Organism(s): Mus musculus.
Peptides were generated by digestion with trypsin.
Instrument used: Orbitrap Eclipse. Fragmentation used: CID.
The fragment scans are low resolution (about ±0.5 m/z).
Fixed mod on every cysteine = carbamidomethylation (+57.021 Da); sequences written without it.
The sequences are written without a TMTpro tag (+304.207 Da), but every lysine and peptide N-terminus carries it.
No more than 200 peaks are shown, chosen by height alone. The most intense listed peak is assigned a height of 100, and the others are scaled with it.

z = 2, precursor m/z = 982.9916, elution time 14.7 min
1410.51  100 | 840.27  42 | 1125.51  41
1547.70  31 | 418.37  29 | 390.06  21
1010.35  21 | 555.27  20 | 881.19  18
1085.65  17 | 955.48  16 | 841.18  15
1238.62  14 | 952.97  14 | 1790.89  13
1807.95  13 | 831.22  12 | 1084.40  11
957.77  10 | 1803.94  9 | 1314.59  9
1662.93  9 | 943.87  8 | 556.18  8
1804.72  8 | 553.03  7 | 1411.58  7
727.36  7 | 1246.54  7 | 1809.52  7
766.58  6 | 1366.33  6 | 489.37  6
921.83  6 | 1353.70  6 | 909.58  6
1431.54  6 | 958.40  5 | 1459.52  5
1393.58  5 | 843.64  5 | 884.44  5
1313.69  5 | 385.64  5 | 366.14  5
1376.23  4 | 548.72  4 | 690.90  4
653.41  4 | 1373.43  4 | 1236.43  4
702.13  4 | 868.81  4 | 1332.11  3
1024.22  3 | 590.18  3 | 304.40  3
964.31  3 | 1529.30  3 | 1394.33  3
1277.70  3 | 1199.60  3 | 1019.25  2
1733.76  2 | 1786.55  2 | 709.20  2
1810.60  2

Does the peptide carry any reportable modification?
No reportable modification.

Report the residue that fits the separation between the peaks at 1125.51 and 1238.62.
The difference is 113.11, which corresponds to leucine or isoleucine (L/I), residue mass 113.08.

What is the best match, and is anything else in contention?
LHPNDEDIHTANER (confidence 99%)

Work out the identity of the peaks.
[(489.37, "y4"), (590.18, "y5"), (727.36, "y6"), (840.27, "y7"), (955.48, "y8"), (1084.40, "y9"), (1199.60, "y10"), (1313.69, "y11"), (1410.51, "y12"), (418.37, "b1"), (555.27, "b2"), (766.58, "b4"), (881.19, "b5"), (1010.35, "b6"), (1125.51, "b7"), (1238.62, "b8"), (831.22, "b12++"), (1790.89, "b13"), (709.20, "y6-H2O"), (1393.58, "y12-NH3"), (1459.52, "b10-NH3"), (390.06, "a1"), (1547.70, "y13 or b11"), (556.18, "b2 M+1"), (841.18, "y7 M+1"), (1411.58, "y12 M+1")]

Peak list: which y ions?
y4, y5, y6, y7, y8, y9, y10, y11 and y12.

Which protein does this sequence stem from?
Argininosuccinate lyase (Asl, Q91YI0), residues 81 to 94.

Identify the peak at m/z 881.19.
At m/z 881.19 the ion is b5, which denotes the first 5 residues (LHPND), charge 1+.